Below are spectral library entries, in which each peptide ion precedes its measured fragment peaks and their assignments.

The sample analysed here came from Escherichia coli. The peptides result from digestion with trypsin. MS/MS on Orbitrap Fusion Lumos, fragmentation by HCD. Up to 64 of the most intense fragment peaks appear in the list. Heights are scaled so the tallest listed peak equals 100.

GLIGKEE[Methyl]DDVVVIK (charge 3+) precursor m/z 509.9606
171.113 13 b2
178.288 3
186.124 5 internal-GK
239.176 2
260.198 5 y2
284.198 4 b3
299.209 1 internal-IGK
315.167 1 internal-GKE
359.267 4 y3
401.186 1
428.252 2 internal-IGKE
453.259 13 y12(3+)
458.335 7 y4
486.240 1 b9(2+)
493.744 2
504.751 2
505.001 2
557.404 4 y5
573.254 1
594.332 7 y10(2+)
611.303 5
613.837 2 y11-18(2+)
622.842 64 y11(2+)
644.985 3
670.379 3 y12-18(2+)
672.431 4 y6
679.384 100 y12(2+)
686.337 2
688.281 2
787.349 1
787.458 5 y7
801.365 2
886.418 1
900.433 2
930.517 6 y8
971.471 4 b9
985.486 2
999.502 3
1041.548 1 y9-18
1059.559 11 y9
1070.539 1 b10
1098.570 4
1211.655 1
ID confidence: 85%

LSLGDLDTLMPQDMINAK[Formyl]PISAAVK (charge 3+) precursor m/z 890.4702
204.135 6
226.119 10 internal-PQ
244.094 8 internal-QD
275.172 14
284.198 12
341.147 43 internal-PQD
342.179 7 internal-NAK[Formyl]
343.217 8 y7(2+)
374.241 6
391.163 7
402.248 6
421.262 7 y8(2+)
472.188 18 internal-MPQD
475.290 10 y5
513.803 14 y10(2+)
570.345 8 y11(2+)
585.273 12 internal-PQDMI
590.259 8
631.344 10
636.411 7
668.383 7
685.427 100 y7
699.316 12 internal-PQDMIN
700.346 7
714.370 7 b7
744.428 20
749.495 6
758.419 8
766.368 6
770.353 9
782.468 20
797.416 12
798.454 12
805.935 94 y15(2+)
815.440 50
841.517 37 y8
843.497 10
871.456 33 y16(2+)
881.436 7
884.798 7 p-17(3+)
910.491 17 b9-18
912.555 32 y9
914.948 10
926.444 12
928.447 8
928.508 22 b9
946.458 7
974.498 19
990.483 17
1009.570 6 y10-17
1026.598 86 y10
1041.532 24
1059.542 59 b10
1110.630 6
1139.682 18 y11
1181.667 10
1211.666 6
1213.638 6
1243.638 7
1385.750 7 y13
1399.681 13 b13
1530.722 11 b14
1613.907 6
1643.807 7 b15
ID confidence: 90%

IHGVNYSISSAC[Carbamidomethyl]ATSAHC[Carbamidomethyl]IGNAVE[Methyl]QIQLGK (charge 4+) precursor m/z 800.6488
157.134 11
178.288 100
200.176 13
204.135 14 y2
242.187 23
251.151 10 b2
317.219 9 y3
445.277 15 y4
511.758 8
521.263 7
556.281 8 b11-18(2+)
556.782 10 b11-18(2+) 13C
558.362 8 y5
645.304 7 b12(2+)
684.348 9 b6
686.421 19 y6
729.698 9
753.371 10 b7-18
758.015 62 b22(3+)
771.380 15 b7
782.040 7
791.037 8 b23(3+)
791.705 28
791.895 9
796.151 18 p-18(4+)
796.400 18 p-18(4+) 13C
796.646 21 p-18(4+) 13C2
796.894 29 p-18(4+) 13C3
829.479 91 y7
839.394 10
857.109 7
884.465 10 b8
896.758 8
915.503 10
916.004 16
919.103 11 b26(3+)
920.475 12 y17(2+)
920.974 16 y17(2+) 13C
928.547 24 y8
930.476 10
935.166 10
955.991 10 y18(2+)
956.494 21 y18(2+) 13C
962.456 8
964.816 10
971.500 7 b9
988.493 14
991.154 9
999.821 15
1015.470 8 b19(2+)
1024.518 11
1027.500 10 y19-17(2+)
1036.008 32 y19(2+)
1043.978 10 b20(2+)
1044.480 14 b20(2+) 13C
1101.001 9 b21(2+)
1101.998 12
1115.044 12 y21(2+)
1129.564 8 b11
1136.516 46 b22(2+)
1158.555 13 y22(2+)
1170.654 10 y11
1186.049 22 b23(2+)
1257.577 8 b24(2+)
ID confidence: 90%